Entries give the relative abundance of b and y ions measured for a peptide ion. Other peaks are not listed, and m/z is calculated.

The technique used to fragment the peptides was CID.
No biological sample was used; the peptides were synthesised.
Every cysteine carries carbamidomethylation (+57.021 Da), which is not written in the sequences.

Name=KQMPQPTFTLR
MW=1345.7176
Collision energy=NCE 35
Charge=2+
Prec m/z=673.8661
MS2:
257.161 [3][b2] 288.203 [2][y2] 307.160 [1][b5^2+] 319.187 [1][y5^2+] 367.713 [1][y6^2+] 388.201 [11][b3] 389.251 [5][y3] 406.210 [1][b7^2+]
431.743 [1][y7^2+] 480.269 [14][y8^2+] 485.254 [1][b4] 530.268 [1][b9^2+] 536.319 [2][y4] 545.789 [7][y9^2+] 609.819 [7][y10^2+] 613.313 [5][b5]
637.367 [2][y5] 710.365 [1][b6] 734.420 [29][y6] 811.413 [1][b7] 862.478 [4][y7] 958.482 [2][b8] 959.531 [100][y8] 1059.529 [1][b9]
1090.571 [34][y9] 1172.613 [3][b10] 1218.630 [10][y10]
$$$$

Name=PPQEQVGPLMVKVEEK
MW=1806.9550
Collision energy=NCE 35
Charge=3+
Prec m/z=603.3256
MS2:
195.113 [3][b2] 203.103 [3][y3^2+] 276.155 [27][y2] 316.684 [2][y5^2+] 323.171 [3][b3] 366.219 [9][y6^2+] 405.198 [3][y3] 431.739 [14][y7^2+]
452.214 [12][b4] 488.281 [8][y8^2+] 504.266 [33][y4] 536.807 [36][y9^2+] 565.318 [60][y10^2+] 580.273 [26][b5] 614.852 [9][y11^2+] 632.361 [37][y5]
652.855 [2][b12^2+] 678.881 [2][y12^2+] 679.341 [34][b6] 702.389 [11][b13^2+] 731.430 [41][y6] 736.362 [50][b7] 743.403 [15][y13^2+] 766.911 [100][b14^2+]
807.432 [11][y14^2+] 831.432 [24][b15^2+] 833.415 [1][b8] 855.958 [13][y15^2+] 862.470 [34][y7] 946.499 [41][b9] 975.554 [12][y8] 1072.607 [6][y9]
1077.540 [21][b10] 1129.629 [4][y10] 1176.608 [25][b11] 1228.697 [1][y11] 1356.755 [1][y12] 1532.814 [1][b14]
$$$$

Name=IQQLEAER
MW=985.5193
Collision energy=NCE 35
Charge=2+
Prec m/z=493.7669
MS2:
175.119 [2][y1] 242.150 [30][b2] 304.162 [3][y2] 309.166 [1][y5^2+] 370.208 [12][b3] 373.196 [1][y6^2+] 375.199 [10][y3] 437.225 [15][y7^2+]
483.293 [6][b4] 504.241 [14][y4] 612.335 [5][b5] 617.325 [26][y5] 683.372 [2][b6] 745.384 [100][y6] 812.415 [3][b7] 873.442 [3][y7]
$$$$

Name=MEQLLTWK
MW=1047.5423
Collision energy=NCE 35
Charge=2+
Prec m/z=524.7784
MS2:
261.090 [31][b2] 274.166 [1][y4^2+] 330.708 [1][y5^2+] 333.192 [12][y2] 389.149 [18][b3] 394.737 [4][y6^2+] 434.240 [45][y3] 459.258 [2][y7^2+]
502.233 [14][b4] 547.324 [27][y4] 615.317 [19][b5] 660.408 [36][y5] 716.365 [6][b6] 788.466 [100][y6] 902.444 [3][b7] 917.509 [25][y7]
$$$$

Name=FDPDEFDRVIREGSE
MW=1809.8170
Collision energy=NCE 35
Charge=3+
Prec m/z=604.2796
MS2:
235.092 [35][y2] 263.103 [100][b2] 289.132 [1][y5^2+] 292.114 [1][y3] 345.674 [1][y6^2+] 360.155 [1][b3] 395.209 [1][y7^2+] 421.157 [1][y4]
473.259 [8][y8^2+] 475.182 [2][b4] 530.773 [6][y9^2+] 561.249 [9][b9^2+] 577.258 [5][y5] 604.225 [1][b5] 604.307 [1][y10^2+] 617.791 [2][b10^2+]
668.828 [27][y11^2+] 690.342 [6][y6] 695.841 [2][b11^2+] 726.342 [17][y12^2+] 751.293 [1][b6] 760.362 [2][b12^2+] 788.873 [1][b13^2+] 789.410 [4][y7]
832.382 [29][y14^2+] 832.389 [29][b14^2+] 866.320 [1][b7] 945.511 [2][y8] 1022.421 [1][b8] 1060.538 [1][y9] 1121.490 [1][b9]
$$$$

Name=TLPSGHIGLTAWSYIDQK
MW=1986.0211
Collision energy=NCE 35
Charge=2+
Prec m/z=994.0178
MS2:
312.192 [1][b3] 390.198 [3][y3] 399.224 [1][b4] 456.245 [1][b5] 489.274 [1][b10^2+] 503.282 [6][y4] 556.275 [1][y9^2+] 593.304 [3][b6]
641.327 [1][y11^2+] 661.349 [1][b13^2+] 666.346 [3][y5] 697.869 [1][y12^2+] 706.388 [8][b7] 742.880 [1][b14^2+] 753.378 [7][y6] 763.410 [3][b8]
766.399 [3][y13^2+] 794.910 [2][y14^2+] 799.422 [1][b15^2+] 838.426 [2][y15^2+] 856.936 [1][b16^2+] 876.494 [6][b9] 886.952 [100][y16^2+] 920.965 [3][b17^2+]
939.457 [8][y7] 943.494 [2][y17^2+] 977.541 [3][b10] 1010.494 [5][y8] 1048.579 [3][b11] 1111.542 [10][y9] 1224.626 [4][y10] 1234.658 [4][b12]
1281.647 [28][y11] 1321.690 [2][b13] 1394.731 [7][y12] 1484.753 [2][b14] 1531.790 [2][y13] 1588.812 [1][y14] 1597.837 [4][b15] 1675.844 [1][y15]
1712.864 [12][b16] 1772.897 [2][y16] 1840.923 [1][b17]
$$$$

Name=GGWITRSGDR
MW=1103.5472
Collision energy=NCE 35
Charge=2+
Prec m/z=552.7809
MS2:
175.119 [26][y1] 290.146 [1][y2] 295.654 [1][y5^2+] 301.130 [25][b3] 336.185 [1][b6^2+] 346.178 [1][y6^2+] 347.167 [3][y3] 402.720 [3][y7^2+]
408.212 [1][b8^2+] 414.214 [3][b4] 434.199 [16][y4] 465.725 [1][b9^2+] 495.759 [5][y8^2+] 515.261 [4][b5] 524.270 [2][y9^2+] 590.300 [1][y5]
671.362 [9][b6] 691.348 [1][y6] 758.394 [2][b7] 804.432 [2][y7] 815.416 [3][b8] 930.443 [100][b9] 990.512 [1][y8]
$$$$

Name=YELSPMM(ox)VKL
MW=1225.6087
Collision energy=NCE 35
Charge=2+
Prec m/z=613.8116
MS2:
260.197 [16][y2] 293.113 [76][b2] 319.174 [1][y5^2+] 359.265 [5][y3] 367.701 [6][y6^2+] 406.197 [24][b3] 411.217 [1][y7^2+] 467.759 [8][y8^2+]
493.229 [31][b4] 506.301 [5][y4] 532.280 [1][y9^2+] 548.264 [8][b9^2+] 590.282 [3][b5] 637.341 [2][y5] 721.323 [4][b6] 734.394 [90][y6]
821.426 [73][y7] 868.358 [6][b7] 934.510 [100][y8] 967.426 [28][b8] 1063.553 [3][y9] 1095.521 [2][b9]
$$$$

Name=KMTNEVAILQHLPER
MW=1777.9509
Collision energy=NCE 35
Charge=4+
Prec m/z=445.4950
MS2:
175.119 [1][y1] 181.099 [1][b3^2+] 201.111 [1][y3^2+] 238.120 [1][b4^2+] 260.143 [1][b2] 260.477 [1][y6^3+] 298.171 [2][y7^3+] 302.642 [6][b5^2+]
304.162 [1][y2] 326.182 [4][y5^2+] 335.866 [8][y8^3+] 352.176 [36][b6^2+] 359.545 [20][y9^3+] 361.190 [1][b3] 387.694 [12][b7^2+] 390.212 [7][y6^2+]
392.568 [9][y10^3+] 401.214 [6][y3] 422.561 [2][b11^3+] 446.754 [1][y7^2+] 460.255 [1][b12^3+] 473.597 [1][y12^3+] 475.233 [2][b4] 492.606 [2][b13^3+]
500.778 [3][b9^2+] 503.296 [22][y8^2+] 507.279 [1][y13^3+] 514.298 [2][y4] 538.814 [100][y9^2+] 564.808 [1][b10^2+] 588.348 [14][y10^2+] 604.276 [35][b5]
633.337 [1][b11^2+] 651.357 [3][y5] 689.879 [1][b12^2+] 703.344 [7][b6] 709.891 [1][y12^2+] 738.406 [1][b13^2+] 760.415 [1][y13^2+] 774.381 [3][b7]
779.416 [1][y6] 802.927 [1][b14^2+] 825.935 [1][y14^2+] 887.466 [1][b8] 892.500 [1][y7]
$$$$

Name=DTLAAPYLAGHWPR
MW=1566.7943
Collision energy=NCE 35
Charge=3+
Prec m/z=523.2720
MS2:
175.119 [2][y1] 217.082 [10][b2] 272.172 [1][y2] 298.159 [1][y4^2+] 326.669 [1][y5^2+] 330.166 [8][b3] 362.188 [1][y6^2+] 401.203 [12][b4]
418.730 [1][y7^2+] 458.251 [3][y3] 472.240 [5][b5] 500.262 [4][y8^2+] 548.788 [27][y9^2+] 555.783 [1][b11^2+] 569.293 [1][b6] 584.307 [49][y10^2+]
595.310 [1][y4] 619.825 [100][y11^2+] 652.331 [2][y5] 676.367 [71][y12^2+] 697.349 [1][b13^2+] 723.369 [1][y6] 726.891 [1][y13^2+] 732.356 [1][b7]
836.453 [1][y7] 845.440 [1][b8] 916.477 [1][b9] 973.499 [1][b10] 999.516 [1][y8] 1096.569 [1][y9] 1167.606 [1][y10] 1238.643 [1][y11]
$$$$

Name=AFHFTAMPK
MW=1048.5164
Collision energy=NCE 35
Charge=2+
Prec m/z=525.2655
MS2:
219.113 [2][b2] 244.166 [12][y2] 252.124 [1][b4^2+] 274.149 [1][y5^2+] 338.166 [9][b6^2+] 356.172 [17][b3] 375.206 [4][y3] 403.686 [2][b7^2+]
416.213 [100][y7^2+] 446.243 [5][y4] 452.213 [3][b8^2+] 489.747 [10][y8^2+] 503.240 [13][b4] 547.291 [12][y5] 604.288 [4][b5] 675.325 [11][b6]
694.359 [41][y6] 806.365 [21][b7] 831.418 [13][y7] 903.418 [1][b8] 978.487 [1][y8]
$$$$

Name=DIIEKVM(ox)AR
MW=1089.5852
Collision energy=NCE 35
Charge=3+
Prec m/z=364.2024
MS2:
175.119 [1][y1] 197.099 [1][y3^2+] 229.118 [15][b2] 246.156 [1][y2] 246.634 [1][y4^2+] 300.174 [1][b5^2+] 310.681 [1][y5^2+] 342.202 [2][b3]
375.202 [7][y6^2+] 393.191 [1][y3] 423.225 [2][b7^2+] 431.744 [100][y7^2+] 471.245 [1][b4] 492.260 [1][y4] 599.340 [1][b5] 620.355 [1][y5]
749.397 [1][y6]
$$$$